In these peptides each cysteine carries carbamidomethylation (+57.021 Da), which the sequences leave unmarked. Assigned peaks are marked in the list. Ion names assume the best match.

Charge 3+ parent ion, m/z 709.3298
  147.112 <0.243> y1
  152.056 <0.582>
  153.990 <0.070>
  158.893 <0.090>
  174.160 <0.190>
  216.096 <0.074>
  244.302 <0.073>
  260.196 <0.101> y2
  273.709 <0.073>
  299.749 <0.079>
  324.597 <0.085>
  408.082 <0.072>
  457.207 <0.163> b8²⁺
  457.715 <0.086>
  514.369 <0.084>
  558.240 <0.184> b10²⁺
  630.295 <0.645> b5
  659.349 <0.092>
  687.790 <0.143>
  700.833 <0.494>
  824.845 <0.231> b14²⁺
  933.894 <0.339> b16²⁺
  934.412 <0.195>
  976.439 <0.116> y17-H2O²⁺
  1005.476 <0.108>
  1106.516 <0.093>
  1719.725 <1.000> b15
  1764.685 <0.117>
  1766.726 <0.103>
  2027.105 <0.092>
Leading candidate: RRDSDAPDSDQEFEAFIK (prob. 0.90)
Elemental formula: C90H136N26O34
Theoretical neutral mass: 2124.9712 Da
Share of listed intensity explained: 50%
Bonds covered: 7 of 17
Species: Caenorhabditis elegans
Measured neutral mass: 2124.968 Da
Order taken from the database: R1-D5, A6-D8, S9-D10, Q11-E14

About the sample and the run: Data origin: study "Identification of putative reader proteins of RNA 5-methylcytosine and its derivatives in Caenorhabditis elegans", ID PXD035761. Organism of origin: Caenorhabditis elegans. Sample conditions: material: whole worm lysate, RNA bait pulldown; time: gravid adult; medium: NGM plates with E. coli HB101. The enzyme used for digestion was trypsin. Which instrument? Q Exactive. Charge deconvolution was applied to those fragments whose charge was readable.